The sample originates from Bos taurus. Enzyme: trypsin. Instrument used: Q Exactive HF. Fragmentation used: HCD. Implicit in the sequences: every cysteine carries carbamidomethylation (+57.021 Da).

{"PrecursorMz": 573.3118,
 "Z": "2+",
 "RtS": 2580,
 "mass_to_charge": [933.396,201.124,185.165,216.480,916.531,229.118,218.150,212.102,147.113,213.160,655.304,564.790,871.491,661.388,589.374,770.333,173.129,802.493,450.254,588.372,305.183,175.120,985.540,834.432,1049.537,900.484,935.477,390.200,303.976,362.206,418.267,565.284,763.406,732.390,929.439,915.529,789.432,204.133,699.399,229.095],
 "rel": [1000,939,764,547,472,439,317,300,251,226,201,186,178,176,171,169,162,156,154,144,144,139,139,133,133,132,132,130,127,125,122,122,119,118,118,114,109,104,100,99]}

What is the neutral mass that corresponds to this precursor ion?
It is 1144.609 Da, since (m/z − 1.00728) × 2 gives that value.

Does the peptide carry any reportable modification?
No modifications to list.

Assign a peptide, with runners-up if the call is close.
DLQQSLVNTK (85%)

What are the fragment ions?
147.113 -> y1 | 362.206 -> y3 | 661.388 -> y6 | 229.118 -> b2 | 900.484 -> y8-NH3 | 450.254 -> y8-H2O(2+) | 201.124 -> a2 | 564.790 -> precursor-NH3(2+)
Likely co-fragmented peptide: VENGGVAVLTGK (2+), giving 204.133 -> y2 | 305.183 -> y3 | 418.267 -> y4 | 588.372 -> y6 | 915.529 -> y10